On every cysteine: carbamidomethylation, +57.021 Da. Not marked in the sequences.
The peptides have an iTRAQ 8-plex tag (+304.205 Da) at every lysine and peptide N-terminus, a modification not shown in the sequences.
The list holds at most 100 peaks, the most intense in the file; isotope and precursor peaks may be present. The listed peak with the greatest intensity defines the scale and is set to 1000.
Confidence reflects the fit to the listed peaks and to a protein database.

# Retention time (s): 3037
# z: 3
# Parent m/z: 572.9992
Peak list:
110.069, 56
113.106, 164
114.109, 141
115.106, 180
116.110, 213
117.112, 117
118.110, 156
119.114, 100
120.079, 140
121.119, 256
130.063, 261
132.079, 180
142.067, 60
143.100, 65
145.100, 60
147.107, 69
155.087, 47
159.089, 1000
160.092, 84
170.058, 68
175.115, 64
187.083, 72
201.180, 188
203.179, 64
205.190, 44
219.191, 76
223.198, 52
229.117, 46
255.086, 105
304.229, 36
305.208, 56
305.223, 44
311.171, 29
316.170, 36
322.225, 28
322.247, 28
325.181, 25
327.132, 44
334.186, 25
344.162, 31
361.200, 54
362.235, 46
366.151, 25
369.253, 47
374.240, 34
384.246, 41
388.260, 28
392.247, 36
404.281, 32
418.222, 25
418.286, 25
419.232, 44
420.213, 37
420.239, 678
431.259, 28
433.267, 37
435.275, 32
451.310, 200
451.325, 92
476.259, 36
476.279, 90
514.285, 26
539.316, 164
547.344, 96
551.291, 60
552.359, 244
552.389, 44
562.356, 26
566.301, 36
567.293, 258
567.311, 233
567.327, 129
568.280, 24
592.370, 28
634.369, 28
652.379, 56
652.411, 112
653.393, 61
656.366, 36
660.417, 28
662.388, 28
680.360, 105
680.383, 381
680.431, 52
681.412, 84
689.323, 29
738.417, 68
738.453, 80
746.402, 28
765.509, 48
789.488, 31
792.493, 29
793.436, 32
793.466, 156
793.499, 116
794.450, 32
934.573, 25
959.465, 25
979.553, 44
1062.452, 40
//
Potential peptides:
1. DFLLWWTK [near certain]
Mods: only the fixed ones
Chemical formula: C71[13C]14H125N17[15N]2O18
Theoretical neutral mass: 1715.9860 Da
Precursor mass error: -6.0 ppm
Species: Arachis hypogaea
Identified fragments:
451.325 → y1
552.359 → y2
738.453 → y3
420.239 → b1
567.311 → b2
680.383 → b3
793.466 → b4
979.553 → b5
662.388 → b3-H2O
392.247 → a1
539.316 → a2
567.327 → prec-NH3^3
374.240 → internal FLL
159.089 → imm W
113.106 → reporter ion
114.109 → reporter ion
115.106 → reporter ion
116.110 → reporter ion
117.112 → reporter ion
118.110 → reporter ion
119.114 → reporter ion
121.119 → reporter ion
160.092 → imm W+i

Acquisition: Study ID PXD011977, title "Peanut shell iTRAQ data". The sample comes from Arachis hypogaea. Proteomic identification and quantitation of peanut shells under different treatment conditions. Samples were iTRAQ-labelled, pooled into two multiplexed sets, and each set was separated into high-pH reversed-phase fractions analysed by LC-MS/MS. Sample conditions: run type: fraction series; material: shell; extract: high-pH reversed-phase peptide fraction; itraq channels: mixed treatment conditions. Protease for the digest: trypsin. Instrument: TripleTOF 5600.